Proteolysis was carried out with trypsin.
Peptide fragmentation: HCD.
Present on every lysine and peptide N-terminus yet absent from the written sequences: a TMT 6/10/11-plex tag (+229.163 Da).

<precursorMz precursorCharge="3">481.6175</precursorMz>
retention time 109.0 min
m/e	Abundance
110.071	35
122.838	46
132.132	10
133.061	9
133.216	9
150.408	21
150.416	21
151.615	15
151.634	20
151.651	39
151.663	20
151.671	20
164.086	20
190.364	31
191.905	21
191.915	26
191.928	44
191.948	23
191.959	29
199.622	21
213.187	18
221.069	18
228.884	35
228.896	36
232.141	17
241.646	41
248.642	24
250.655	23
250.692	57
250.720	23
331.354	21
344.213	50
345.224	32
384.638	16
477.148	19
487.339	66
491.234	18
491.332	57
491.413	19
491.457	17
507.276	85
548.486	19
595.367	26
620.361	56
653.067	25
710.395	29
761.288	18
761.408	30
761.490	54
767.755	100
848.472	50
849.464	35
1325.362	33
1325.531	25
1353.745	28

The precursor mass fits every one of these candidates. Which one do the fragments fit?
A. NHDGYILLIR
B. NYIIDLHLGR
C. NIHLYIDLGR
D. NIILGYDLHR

Choice B, NYIIDLHLGR.

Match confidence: almost certain, 99%
Fragment annotation: 232.141 [y2 +GR]; 345.224 [y3 +L]; 241.646 [y4++ +H]; 595.367 [y5 +L]; 710.395 [y6 +D]; 344.213 [b1 +N]; 507.276 [b2 +Y]; 620.361 [b3 +I]; 848.472 [b5 +ID]; 110.071 [Imm-H]